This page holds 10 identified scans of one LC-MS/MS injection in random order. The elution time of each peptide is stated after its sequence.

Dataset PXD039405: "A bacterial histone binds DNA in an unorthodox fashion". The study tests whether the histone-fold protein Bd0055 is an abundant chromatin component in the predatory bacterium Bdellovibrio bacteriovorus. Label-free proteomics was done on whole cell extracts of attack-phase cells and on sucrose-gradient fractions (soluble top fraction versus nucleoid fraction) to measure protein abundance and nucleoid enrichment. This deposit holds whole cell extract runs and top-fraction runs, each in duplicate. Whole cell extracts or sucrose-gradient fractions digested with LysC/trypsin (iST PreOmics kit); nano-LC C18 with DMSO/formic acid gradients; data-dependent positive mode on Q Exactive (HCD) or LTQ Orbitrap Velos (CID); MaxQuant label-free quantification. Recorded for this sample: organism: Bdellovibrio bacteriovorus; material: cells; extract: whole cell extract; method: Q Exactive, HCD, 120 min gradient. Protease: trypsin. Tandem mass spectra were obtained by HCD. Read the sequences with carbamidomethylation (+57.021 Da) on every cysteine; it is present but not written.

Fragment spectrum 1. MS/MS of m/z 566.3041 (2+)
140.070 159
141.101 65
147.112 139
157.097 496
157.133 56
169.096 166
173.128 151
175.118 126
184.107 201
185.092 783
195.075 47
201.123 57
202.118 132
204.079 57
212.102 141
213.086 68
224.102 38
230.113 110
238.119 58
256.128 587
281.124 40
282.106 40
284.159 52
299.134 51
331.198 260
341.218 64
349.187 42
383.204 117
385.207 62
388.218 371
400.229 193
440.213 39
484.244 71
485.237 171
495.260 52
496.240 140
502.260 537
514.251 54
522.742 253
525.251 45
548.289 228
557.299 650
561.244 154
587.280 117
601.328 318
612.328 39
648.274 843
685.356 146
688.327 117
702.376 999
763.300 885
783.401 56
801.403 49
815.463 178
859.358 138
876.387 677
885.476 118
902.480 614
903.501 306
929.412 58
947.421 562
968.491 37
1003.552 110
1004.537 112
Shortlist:
#1 QTSLTVNGPSK (0.99)
Fragment annotation: [(147.112, "y1+"), (202.118, "a2+"), (212.102, "b2-H2O+"), (213.086, "b2-NH3+"), (230.113, "b2+"), (299.134, "b3-H2O+"), (331.198, "y3+"), (388.218, "y4+"), (484.244, "y5-H2O+"), (485.237, "y5-NH3+"), (502.260, "y5+"), (514.251, "b5-NH3+"), (557.299, "precursor-H2O++"), (601.328, "y6+"), (612.328, "b6-H2O+"), (685.356, "y7-NH3+"), (702.376, "y7+"), (783.401, "b8-H2O+"), (801.403, "b8+"), (815.463, "y8+"), (885.476, "y9-NH3+"), (902.480, "y9+"), (1003.552, "y10+")]
Eluted at 49.4 min

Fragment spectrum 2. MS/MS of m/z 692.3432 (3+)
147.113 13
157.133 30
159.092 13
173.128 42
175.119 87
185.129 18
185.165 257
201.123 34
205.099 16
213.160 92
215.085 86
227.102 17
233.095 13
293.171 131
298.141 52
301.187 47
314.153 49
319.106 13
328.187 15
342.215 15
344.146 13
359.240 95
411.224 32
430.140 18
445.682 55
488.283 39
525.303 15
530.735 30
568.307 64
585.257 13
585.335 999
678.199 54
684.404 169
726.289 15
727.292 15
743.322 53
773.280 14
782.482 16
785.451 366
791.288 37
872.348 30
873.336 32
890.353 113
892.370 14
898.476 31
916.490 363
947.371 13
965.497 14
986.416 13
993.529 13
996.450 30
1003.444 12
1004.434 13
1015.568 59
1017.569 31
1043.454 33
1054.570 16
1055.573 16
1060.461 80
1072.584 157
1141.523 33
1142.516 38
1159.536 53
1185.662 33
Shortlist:
#1 VIDDEGNM(ox)LGVMTVPEALR (0.99)
Fragment annotation: [(157.133, "int. AL-CO"), (173.128, "int. TV-CO"), (175.119, "y1+"), (185.129, "int. AL"), (185.165, "a2+"), (201.123, "int. TV"), (205.099, "int. MT-CO"), (213.160, "b2+"), (215.085, "int. MT-H2O"), (227.102, "int. PE"), (233.095, "int. MT"), (293.171, "y5++"), (298.141, "int. PEA"), (319.106, "int. GNM(ox)"), (328.187, "b3+"), (342.215, "y3-NH3+"), (344.146, "int. IDD"), (359.240, "y3+"), (411.224, "int. PEAL"), (488.283, "y4+"), (568.307, "y5-NH3+"), (585.335, "y5+"), (684.404, "y6+"), (726.289, "b7-NH3+"), (743.322, "b7+"), (785.451, "y7+"), (872.348, "b8-H2O+"), (873.336, "b8-NH3+"), (890.353, "b8+"), (898.476, "y8-H2O+"), (916.490, "y8+"), (986.416, "b9-NH3+"), (1003.444, "b9+"), (1015.568, "y9+"), (1054.570, "y10-H2O+"), (1055.573, "y10-H2O+ 13C"), (1060.461, "b10+"), (1072.584, "y10+"), (1141.523, "b11-H2O+"), (1142.516, "b11-NH3+"), (1159.536, "b11+"), (1185.662, "y11+")]
Eluted at 124.4 min

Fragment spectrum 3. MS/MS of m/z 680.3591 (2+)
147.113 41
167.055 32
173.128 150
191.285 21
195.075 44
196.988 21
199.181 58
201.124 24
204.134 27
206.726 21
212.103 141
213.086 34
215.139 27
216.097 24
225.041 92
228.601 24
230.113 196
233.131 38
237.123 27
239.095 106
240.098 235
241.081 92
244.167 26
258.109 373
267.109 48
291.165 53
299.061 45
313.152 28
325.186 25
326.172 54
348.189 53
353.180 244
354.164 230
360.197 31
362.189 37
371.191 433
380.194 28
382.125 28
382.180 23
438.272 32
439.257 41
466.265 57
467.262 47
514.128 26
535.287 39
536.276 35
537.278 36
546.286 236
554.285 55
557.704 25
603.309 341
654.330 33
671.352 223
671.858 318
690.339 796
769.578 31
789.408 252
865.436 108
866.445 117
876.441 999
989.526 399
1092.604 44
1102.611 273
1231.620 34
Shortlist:
#1 QELISVSGPTGSGK (0.99)
Fragment annotation: [(147.113, "y1+"), (173.128, "int. IS-CO"), (201.124, "int. IS"), (204.134, "y2+"), (230.113, "a2+"), (240.098, "b2-H2O+"), (241.081, "b2-NH3+"), (258.109, "b2+"), (291.165, "y3+"), (313.152, "int. GPTG"), (348.189, "y4+"), (353.180, "b3-H2O+"), (354.164, "b3-NH3+"), (371.191, "b3+"), (466.265, "b4-H2O+"), (546.286, "y6+"), (554.285, "b5-NH3+"), (603.309, "y7+"), (671.352, "precursor-H2O++"), (671.858, "precursor-H2O++ 13C"), (690.339, "y8+"), (789.408, "y9+"), (876.441, "y10+"), (989.526, "y11+"), (1102.611, "y12+")]
Eluted at 74.4 min

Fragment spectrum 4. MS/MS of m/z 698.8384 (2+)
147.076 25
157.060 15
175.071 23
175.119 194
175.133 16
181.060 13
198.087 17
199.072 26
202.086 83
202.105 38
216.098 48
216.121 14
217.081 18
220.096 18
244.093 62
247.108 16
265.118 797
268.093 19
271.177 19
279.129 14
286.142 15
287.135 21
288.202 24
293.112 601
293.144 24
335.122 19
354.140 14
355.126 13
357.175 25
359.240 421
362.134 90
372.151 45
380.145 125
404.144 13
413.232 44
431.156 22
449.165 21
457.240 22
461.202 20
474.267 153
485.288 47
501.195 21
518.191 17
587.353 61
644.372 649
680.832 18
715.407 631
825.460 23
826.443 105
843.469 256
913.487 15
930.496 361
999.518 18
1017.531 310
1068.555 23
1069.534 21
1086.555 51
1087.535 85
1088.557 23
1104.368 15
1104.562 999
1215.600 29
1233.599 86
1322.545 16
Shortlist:
#1 YESSSQAGLDAIR (0.99)
Fragment annotation: [(147.076, "int. SS-CO"), (157.060, "int. SS-H2O"), (175.071, "int. SS"), (175.119, "y1+"), (198.087, "int. SQ-H2O"), (199.072, "int. ES-H2O"), (216.098, "int. SQ"), (217.081, "int. ES"), (265.118, "a2+"), (271.177, "y2-NH3+"), (286.142, "int. GLD"), (287.135, "int. SQA"), (288.202, "y2+"), (293.112, "b2+"), (357.175, "int. AGLD"), (359.240, "y3+"), (362.134, "b3-H2O+"), (380.145, "b3+"), (413.232, "y8-H2O++"), (449.165, "b4-H2O+"), (457.240, "y4-NH3+"), (474.267, "y4+"), (587.353, "y5+"), (644.372, "y6+"), (715.407, "y7+"), (825.460, "y8-H2O+"), (826.443, "y8-NH3+"), (843.469, "y8+"), (930.496, "y9+"), (999.518, "y10-H2O+"), (1017.531, "y10+"), (1086.555, "y11-H2O+"), (1087.535, "y11-NH3+"), (1104.562, "y11+"), (1215.600, "y12-H2O+"), (1233.599, "y12+")]
Eluted at 70.3 min

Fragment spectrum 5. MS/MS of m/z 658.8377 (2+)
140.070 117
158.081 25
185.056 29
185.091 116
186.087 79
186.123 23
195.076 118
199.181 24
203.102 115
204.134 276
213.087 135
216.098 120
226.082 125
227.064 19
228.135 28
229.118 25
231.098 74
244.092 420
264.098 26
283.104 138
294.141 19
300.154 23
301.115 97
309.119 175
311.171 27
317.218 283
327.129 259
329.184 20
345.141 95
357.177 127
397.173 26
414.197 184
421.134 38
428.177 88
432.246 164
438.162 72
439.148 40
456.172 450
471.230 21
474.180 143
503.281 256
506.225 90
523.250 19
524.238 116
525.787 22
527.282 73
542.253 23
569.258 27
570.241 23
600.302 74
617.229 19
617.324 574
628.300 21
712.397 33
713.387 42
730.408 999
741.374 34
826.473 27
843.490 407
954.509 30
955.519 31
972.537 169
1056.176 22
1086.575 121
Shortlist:
#1 ETNEILNADLGK (0.99)
Fragment annotation: [(186.087, "int. NA"), (186.123, "y2-H2O+"), (203.102, "a2+"), (204.134, "y2+"), (213.087, "b2-H2O+"), (216.098, "int. TN"), (226.082, "int. NE-H2O"), (228.135, "int. LN"), (229.118, "int. DL"), (231.098, "b2+"), (244.092, "int. NE"), (300.154, "int. ADL"), (301.115, "int. NAD"), (317.218, "y3+"), (327.129, "b3-H2O+"), (345.141, "b3+"), (357.177, "int. NEI"), (414.197, "int. LNAD"), (432.246, "y4+"), (456.172, "b4-H2O+"), (474.180, "b4+"), (503.281, "y5+"), (569.258, "b5-H2O+"), (570.241, "b5-NH3+"), (600.302, "y6-NH3+"), (617.324, "y6+"), (712.397, "y7-H2O+"), (713.387, "y7-NH3+"), (730.408, "y7+"), (826.473, "y8-NH3+"), (843.490, "y8+"), (955.519, "y9-NH3+"), (972.537, "y9+"), (1086.575, "y10+")]
Eluted at 85.7 min

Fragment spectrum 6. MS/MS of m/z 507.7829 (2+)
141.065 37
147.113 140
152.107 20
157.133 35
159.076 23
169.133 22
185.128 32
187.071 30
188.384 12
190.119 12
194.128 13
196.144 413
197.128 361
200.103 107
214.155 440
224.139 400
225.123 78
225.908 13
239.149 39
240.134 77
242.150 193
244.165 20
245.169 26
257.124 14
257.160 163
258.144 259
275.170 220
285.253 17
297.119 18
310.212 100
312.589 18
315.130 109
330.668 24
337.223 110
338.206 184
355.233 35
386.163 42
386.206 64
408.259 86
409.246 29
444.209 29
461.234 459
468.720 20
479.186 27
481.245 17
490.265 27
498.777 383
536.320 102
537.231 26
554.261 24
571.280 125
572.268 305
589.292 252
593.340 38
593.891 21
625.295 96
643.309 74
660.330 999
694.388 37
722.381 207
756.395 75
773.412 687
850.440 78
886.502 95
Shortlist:
#1 QLIAQGEQK (0.99)
Fragment annotation: [(147.113, "y1+"), (157.133, "int. IA-CO"), (159.076, "int. GE-CO"), (185.128, "int. IA"), (187.071, "int. GE"), (200.103, "int. AQ"), (214.155, "a2+"), (224.139, "b2-H2O+"), (225.123, "b2-NH3+"), (242.150, "b2+"), (257.124, "int. AQG"), (257.160, "y2-H2O+"), (258.144, "y2-NH3+"), (275.170, "y2+"), (297.119, "int. QGE-H2O"), (315.130, "int. QGE"), (330.668, "y6++"), (337.223, "b3-H2O+"), (338.206, "b3-NH3+"), (355.233, "b3+"), (386.206, "y3-H2O+"), (408.259, "b4-H2O+"), (409.246, "b4-NH3+"), (444.209, "y4-NH3+"), (461.234, "y4+"), (498.777, "precursor-H2O++"), (536.320, "b5-H2O+"), (571.280, "y5-H2O+"), (572.268, "y5-NH3+"), (589.292, "y5+"), (593.340, "b6-H2O+"), (643.309, "y6-NH3+"), (660.330, "y6+"), (722.381, "b7-H2O+"), (773.412, "y7+"), (850.440, "b8-H2O+"), (886.502, "y8+")]
Eluted at 43.2 min

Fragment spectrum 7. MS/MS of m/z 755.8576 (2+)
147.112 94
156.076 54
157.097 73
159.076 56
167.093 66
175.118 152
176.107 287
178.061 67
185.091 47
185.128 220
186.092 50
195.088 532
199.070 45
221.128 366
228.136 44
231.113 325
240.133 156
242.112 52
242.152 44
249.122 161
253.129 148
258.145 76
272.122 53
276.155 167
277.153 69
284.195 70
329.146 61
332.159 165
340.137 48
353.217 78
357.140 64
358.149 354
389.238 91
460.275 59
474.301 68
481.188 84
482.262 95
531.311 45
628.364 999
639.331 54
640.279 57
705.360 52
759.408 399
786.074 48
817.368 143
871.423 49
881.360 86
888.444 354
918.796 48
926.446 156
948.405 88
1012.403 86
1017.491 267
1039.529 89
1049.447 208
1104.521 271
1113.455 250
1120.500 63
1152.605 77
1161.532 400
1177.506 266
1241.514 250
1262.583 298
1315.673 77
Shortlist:
#1 FTTGSEEMPAALEK (0.99)
Fragment annotation: [(147.112, "y1+"), (159.076, "int. TG"), (185.128, "int. AL"), (221.128, "a2+"), (231.113, "b2-H2O+"), (240.133, "int. PAA"), (249.122, "b2+"), (258.145, "y2-H2O+"), (276.155, "y2+"), (332.159, "b3-H2O+"), (353.217, "int. PAAL"), (389.238, "y3+"), (460.275, "y4+"), (482.262, "int. PAALE"), (531.311, "y5+"), (628.364, "y6+"), (759.408, "y7+"), (871.423, "y8-NH3+"), (888.444, "y8+"), (1017.491, "y9+"), (1104.521, "y10+"), (1161.532, "y11+"), (1262.583, "y12+")]
Probable co-eluting peptide: GHYLLSAEYDTLK (2+, m/z 755.38): b2+ 195.088, b3+ 358.149, y5+ 639.331, y8+ 926.446, y9+ 1039.529, y10+ 1152.605, y11+ 1315.673
Eluted at 85.9 min

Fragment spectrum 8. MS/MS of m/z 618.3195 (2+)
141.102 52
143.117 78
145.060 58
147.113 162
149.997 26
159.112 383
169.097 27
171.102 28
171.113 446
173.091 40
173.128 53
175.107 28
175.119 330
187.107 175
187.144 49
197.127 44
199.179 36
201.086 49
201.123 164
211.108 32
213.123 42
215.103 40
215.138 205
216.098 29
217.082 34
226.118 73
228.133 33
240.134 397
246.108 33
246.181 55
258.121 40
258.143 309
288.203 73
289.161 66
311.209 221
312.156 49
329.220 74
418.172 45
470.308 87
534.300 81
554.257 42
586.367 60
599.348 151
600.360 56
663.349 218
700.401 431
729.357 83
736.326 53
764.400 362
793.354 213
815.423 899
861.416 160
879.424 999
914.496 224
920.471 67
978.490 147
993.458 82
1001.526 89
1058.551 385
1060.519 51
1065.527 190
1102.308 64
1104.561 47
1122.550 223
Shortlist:
#1 LGSVDTEM(ox)VIR (0.99)
Fragment annotation: [(143.117, "a2+"), (145.060, "int. GS"), (159.112, "int. SV-CO"), (169.097, "int. SV-H2O"), (171.113, "b2+"), (175.119, "y1+"), (187.107, "int. SV"), (215.103, "int. VD"), (217.082, "int. DT"), (240.134, "b3-H2O+"), (258.143, "b3+"), (288.203, "y2+"), (470.308, "y4-CH4SO+"), (534.300, "y4+"), (599.348, "y5-CH4SO+"), (663.349, "y5+"), (700.401, "y6-CH4SO+"), (764.400, "y6+"), (815.423, "y7-CH4SO+"), (861.416, "y7-H2O+"), (879.424, "y7+"), (914.496, "y8-CH4SO+"), (978.490, "y8+"), (1001.526, "y9-CH4SO+"), (1058.551, "y10-CH4SO+"), (1065.527, "y9+"), (1122.550, "y10+")]
Eluted at 74.3 min

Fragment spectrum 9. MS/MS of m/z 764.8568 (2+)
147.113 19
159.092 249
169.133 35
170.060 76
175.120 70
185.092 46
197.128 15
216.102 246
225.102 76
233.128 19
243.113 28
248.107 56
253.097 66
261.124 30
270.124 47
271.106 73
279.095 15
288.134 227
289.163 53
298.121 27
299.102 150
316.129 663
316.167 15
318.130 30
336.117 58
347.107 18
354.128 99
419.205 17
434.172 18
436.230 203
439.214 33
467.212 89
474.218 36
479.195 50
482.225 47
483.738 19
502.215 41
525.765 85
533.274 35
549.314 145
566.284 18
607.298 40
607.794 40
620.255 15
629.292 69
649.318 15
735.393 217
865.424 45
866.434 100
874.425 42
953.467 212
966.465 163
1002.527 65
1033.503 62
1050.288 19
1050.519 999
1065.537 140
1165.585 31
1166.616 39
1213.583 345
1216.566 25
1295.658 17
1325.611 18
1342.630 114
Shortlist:
#1 WEYPSMWIFGGR (0.99)
Fragment annotation: [(159.092, "immonium W"), (175.120, "y1+"), (185.092, "int. PS"), (233.128, "int. YP-CO"), (261.124, "int. YP"), (288.134, "a2+"), (289.163, "y3+"), (298.121, "b2-H2O+"), (316.129, "b2+"), (318.130, "int. MW"), (419.205, "y4-NH3+"), (436.230, "y4+"), (479.195, "b3+"), (502.215, "int. PSMW"), (525.765, "y9++"), (549.314, "y5+"), (607.298, "y10++"), (607.794, "y10++ 13C"), (735.393, "y6+"), (866.434, "y7+"), (953.467, "y8+"), (1033.503, "y9-NH3+"), (1050.519, "y9+"), (1213.583, "y10+"), (1325.611, "y11-NH3+"), (1342.630, "y11+")]
Eluted at 135.5 min

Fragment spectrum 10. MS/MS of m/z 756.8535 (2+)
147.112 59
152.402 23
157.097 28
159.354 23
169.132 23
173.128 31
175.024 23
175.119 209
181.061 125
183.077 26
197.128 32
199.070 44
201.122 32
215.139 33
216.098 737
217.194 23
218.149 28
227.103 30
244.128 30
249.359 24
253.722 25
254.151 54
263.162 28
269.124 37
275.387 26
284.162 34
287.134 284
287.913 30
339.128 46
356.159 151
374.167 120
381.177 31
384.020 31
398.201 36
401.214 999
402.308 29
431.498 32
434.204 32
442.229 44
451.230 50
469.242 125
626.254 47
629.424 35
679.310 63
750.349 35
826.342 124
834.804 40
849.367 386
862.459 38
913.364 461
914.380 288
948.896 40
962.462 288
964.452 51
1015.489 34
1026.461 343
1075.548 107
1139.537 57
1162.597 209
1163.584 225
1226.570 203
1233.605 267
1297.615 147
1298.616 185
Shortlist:
#1 SQASLLSM(ox)YDPER (0.99)
Fragment annotation: [(173.128, "int. SL-CO"), (175.119, "y1+"), (199.070, "b2-NH3+"), (201.122, "int. SL"), (216.098, "b2+"), (227.103, "int. PE"), (269.124, "b3-H2O+"), (287.134, "b3+"), (356.159, "b4-H2O+"), (374.167, "b4+"), (401.214, "y3+"), (469.242, "b5-H2O+"), (679.310, "y5+"), (826.342, "y6+"), (913.364, "y7+"), (962.462, "y8-CH4SO+"), (1026.461, "y8+"), (1075.548, "y9-CH4SO+"), (1139.537, "y9+"), (1226.570, "y10+"), (1233.605, "y11-CH4SO+"), (1297.615, "y11+"), (1298.616, "y11+ 13C")]
Eluted at 95.1 min